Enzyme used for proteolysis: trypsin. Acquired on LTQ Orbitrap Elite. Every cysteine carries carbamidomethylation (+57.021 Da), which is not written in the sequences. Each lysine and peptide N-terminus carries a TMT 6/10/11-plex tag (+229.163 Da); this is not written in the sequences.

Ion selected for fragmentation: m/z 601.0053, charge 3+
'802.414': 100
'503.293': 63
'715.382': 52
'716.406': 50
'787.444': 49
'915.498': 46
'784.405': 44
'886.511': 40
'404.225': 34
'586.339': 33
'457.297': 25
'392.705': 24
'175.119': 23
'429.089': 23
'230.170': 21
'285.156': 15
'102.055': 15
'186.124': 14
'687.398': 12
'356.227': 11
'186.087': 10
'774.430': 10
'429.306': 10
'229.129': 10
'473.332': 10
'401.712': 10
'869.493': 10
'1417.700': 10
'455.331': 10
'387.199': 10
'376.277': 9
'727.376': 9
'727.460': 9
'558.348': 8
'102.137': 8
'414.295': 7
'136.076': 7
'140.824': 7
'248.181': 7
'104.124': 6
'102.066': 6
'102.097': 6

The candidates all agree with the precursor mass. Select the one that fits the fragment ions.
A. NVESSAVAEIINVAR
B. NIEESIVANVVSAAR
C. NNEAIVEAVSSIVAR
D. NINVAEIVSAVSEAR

Option B: NIEESIVANVVSAAR.

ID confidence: almost certain, 99%
Ions assigned: 102.055: imm E, 175.119: y1, 186.087: int(AN), 229.129: y2-NH3, 230.170: tag ion, 285.156: int(VAN), 387.199: y4-NH3, 404.225: y4, 429.306: a2, 457.297: b2, 503.293: y5, 558.348: a3, 586.339: b3, 715.382: b4, 716.406: y7, 784.405: b5-H2O, 787.444: y8, 802.414: b5, 886.511: y9, 915.498: b6